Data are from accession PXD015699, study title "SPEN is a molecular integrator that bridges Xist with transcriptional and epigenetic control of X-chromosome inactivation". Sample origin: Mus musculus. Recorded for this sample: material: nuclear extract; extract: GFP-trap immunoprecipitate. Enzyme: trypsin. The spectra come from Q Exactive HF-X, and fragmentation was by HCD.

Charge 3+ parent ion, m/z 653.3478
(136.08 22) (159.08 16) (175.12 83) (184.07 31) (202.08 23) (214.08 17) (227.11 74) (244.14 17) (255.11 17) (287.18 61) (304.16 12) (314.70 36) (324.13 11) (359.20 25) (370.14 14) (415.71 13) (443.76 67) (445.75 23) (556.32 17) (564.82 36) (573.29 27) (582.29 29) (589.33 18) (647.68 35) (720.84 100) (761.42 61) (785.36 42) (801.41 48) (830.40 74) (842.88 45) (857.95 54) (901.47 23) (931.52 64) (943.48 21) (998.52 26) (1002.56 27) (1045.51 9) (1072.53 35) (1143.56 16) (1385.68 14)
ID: SRLSEQELEALELRER
Estimated confidence: 0.99
Molecular formula: C81H140N26O30 | Monoisotopic mass: 1957.0229 Da | Error: -0.7 ppm | Explained intensity: 53% | Cleavages seen: 10 of 15 | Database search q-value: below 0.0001 | Protein match: RNA-binding protein 5 (Rbm5, Q91YE7) | Position in protein: 682-697 | Organism: Mus musculus | Observed mass: 1957.022 Da | Order not shown by the fragments: S1-R2, S4-E5, Q6-E7, L11-E12, L13-R14
Fragment ions: 175.12 [y1], 227.11 [b2-17], 244.14 [b2], 287.18 [y4(2+)], 304.16 [y2], 415.71 [b7(2+)], 443.76 [y7(2+)], 556.32 [y4-17], 564.82 [y9(2+)], 573.29 [b5], 647.68 [parent-17(3+)], 801.41 [y13(2+)], 830.40 [b7], 857.95 [y14(2+)], 943.48 [b8], 998.52 [y8-17], 1072.53 [b9], 1143.56 [b10], 1385.68 [b12]